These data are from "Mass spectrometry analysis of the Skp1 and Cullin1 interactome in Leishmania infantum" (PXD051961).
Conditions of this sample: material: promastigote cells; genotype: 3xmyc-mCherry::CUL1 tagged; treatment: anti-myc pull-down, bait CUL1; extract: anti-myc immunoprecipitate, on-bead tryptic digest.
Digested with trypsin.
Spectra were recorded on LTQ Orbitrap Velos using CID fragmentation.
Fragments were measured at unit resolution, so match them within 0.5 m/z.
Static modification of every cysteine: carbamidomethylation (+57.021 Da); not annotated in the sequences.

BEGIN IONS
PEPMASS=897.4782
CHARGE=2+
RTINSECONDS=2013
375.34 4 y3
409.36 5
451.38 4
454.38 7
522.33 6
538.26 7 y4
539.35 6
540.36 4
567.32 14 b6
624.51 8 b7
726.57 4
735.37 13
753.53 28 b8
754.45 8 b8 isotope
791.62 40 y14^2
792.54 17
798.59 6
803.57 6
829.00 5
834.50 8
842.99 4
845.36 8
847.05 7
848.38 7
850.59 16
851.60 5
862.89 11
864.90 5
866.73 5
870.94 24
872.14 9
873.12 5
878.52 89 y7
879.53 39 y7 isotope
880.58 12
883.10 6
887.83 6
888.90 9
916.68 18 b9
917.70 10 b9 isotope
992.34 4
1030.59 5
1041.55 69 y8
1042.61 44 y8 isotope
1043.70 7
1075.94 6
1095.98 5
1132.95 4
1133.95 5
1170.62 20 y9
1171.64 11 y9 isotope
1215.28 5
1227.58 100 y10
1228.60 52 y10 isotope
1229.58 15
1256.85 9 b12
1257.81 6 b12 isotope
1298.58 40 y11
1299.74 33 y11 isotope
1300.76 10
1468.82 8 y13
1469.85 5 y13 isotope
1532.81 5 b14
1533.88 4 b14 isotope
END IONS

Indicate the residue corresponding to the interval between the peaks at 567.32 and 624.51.
The gap is 57.19, which matches glycine (G), residue mass 57.02.

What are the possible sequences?
* LVLGLAGEYPNEYLSR, 99%

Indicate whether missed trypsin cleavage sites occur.
Missed cleavages: none.

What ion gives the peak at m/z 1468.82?
m/z 1468.82 is identified as y13, representing the last 13 residues (GLAGEYPNEYLSR), charge 1+.

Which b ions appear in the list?
b6, b7, b8, b9, b12 and b14.

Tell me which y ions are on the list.
y3, y4, y7, y8, y9, y10, y11, y13 and y14.